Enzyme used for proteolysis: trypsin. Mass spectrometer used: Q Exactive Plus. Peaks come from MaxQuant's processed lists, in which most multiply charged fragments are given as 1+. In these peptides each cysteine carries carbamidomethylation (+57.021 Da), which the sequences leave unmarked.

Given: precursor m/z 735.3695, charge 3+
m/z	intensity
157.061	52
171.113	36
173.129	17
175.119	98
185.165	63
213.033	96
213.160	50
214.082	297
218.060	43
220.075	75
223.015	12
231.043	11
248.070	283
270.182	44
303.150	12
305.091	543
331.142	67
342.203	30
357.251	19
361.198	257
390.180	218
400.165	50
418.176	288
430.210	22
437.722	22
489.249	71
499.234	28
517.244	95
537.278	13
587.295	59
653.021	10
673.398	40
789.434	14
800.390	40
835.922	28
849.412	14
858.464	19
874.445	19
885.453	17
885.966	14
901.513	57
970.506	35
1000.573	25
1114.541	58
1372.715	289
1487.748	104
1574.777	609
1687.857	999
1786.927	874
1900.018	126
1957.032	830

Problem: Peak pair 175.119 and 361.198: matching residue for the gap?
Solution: Difference 186.079, in line with tryptophan (W) (residue mass 186.079).

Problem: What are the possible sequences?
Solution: SCGLVISDKIQEMRPEWR (prob. 99%)

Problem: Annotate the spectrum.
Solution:
y1+ 175.119
y2+ 361.198
y4+ 587.295
y6++ 437.722
y10+ 1372.715
y11+ 1487.748
y12+ 1574.777
y13+ 1687.857
y14+ 1786.927
y15+ 1900.018
y16+ 1957.032
b2+ 248.070
b3+ 305.091
b4+ 418.176
b5+ 517.244
y13-NH3++ 835.922
y14-NH3++ 885.453
y16-NH3++ 970.506
b4-H2O+ 400.165
b5-H2O+ 499.234
a2+ 220.075
a4+ 390.180
a5+ 489.249
int. GL 171.113
int. LV-CO 185.165
int. LV 213.160
int. CG 218.060
int. GLV 270.182
int. CGL 331.142
int. CGLV 430.210

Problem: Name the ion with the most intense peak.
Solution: mz=1687.857; ion=y13+; description=the last 13 residues (ISDKIQEMRPEWR), charge 1+

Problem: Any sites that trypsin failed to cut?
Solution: Cleavage did not occur after K9; the total is 1.